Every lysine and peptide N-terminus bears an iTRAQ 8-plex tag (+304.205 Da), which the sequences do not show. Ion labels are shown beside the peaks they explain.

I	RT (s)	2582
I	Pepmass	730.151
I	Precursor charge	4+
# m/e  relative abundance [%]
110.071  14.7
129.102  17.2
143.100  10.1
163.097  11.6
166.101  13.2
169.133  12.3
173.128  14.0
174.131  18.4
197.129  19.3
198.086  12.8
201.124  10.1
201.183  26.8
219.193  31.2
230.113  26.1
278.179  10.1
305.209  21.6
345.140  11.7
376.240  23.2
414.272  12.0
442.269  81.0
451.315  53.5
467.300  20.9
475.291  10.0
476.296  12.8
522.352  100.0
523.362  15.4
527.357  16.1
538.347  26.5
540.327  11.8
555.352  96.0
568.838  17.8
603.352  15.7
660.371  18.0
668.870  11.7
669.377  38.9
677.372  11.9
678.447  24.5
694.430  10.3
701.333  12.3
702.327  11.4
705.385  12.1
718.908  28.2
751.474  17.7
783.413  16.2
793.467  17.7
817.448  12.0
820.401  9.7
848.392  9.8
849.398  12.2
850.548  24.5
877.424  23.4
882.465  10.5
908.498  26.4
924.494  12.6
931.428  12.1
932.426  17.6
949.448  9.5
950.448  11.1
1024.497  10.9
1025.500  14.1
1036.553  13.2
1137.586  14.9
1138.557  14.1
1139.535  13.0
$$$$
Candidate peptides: no confident match
Measured neutral mass: 2916.575 Da

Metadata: Origin (species): Bos taurus. Sample conditions: material: serum; extract: abundant protein depletion (ProteoMiner), tryptic peptides. Protease used: trypsin. Tandem mass spectra were obtained on LTQ Orbitrap by means of HCD fragmentation.